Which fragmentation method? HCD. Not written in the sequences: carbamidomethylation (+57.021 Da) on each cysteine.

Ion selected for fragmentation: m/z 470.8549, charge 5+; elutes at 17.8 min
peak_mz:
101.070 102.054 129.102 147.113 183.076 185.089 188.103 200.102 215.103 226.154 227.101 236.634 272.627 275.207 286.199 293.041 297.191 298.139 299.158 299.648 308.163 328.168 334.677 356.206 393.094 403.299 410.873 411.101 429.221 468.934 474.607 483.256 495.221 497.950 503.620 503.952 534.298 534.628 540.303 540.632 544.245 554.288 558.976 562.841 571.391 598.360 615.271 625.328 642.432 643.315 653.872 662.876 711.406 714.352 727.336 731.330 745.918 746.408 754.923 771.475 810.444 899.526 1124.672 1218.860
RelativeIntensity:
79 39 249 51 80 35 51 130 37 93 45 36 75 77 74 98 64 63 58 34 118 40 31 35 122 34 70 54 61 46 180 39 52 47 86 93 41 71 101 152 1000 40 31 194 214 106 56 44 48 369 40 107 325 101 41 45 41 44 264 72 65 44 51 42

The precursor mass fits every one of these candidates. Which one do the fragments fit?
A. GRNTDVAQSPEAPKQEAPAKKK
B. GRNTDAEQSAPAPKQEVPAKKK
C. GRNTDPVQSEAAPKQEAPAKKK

Choose A, GRNTDVAQSPEAPKQEAPAKKK.

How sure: firm
Identified fragments: Q immonium = 101.070, E immonium = 102.054, y1-H2O = 129.102, y1 = 147.113, internal AQ = 200.102, internal DV = 215.103, internal PK = 226.154, internal PE = 227.101, b5^2 = 272.627, y2 = 275.207, y5^2 = 286.199, internal APK = 297.191, internal PEA = 298.139, b3 = 328.168, y3 = 403.299, b4 = 429.221, y13^3 = 474.607, internal PKQE = 483.256, y14^3 = 503.620, y14^3 M+1 = 503.952, b5 = 544.245, internal PKQEA = 554.288, y10^2 = 562.841, y5 = 571.391, y11^2 = 598.360, y6 = 642.432, b6 = 643.315, y12-H2O^2 = 653.872, y12^2 = 662.876, y13^2 = 711.406, b7 = 714.352, y14-H2O^2 = 745.918, y14-NH3^2 = 746.408, y14^2 = 754.923, y7 = 771.475, y15-NH3^2 = 810.444, y8 = 899.526, y10 = 1124.672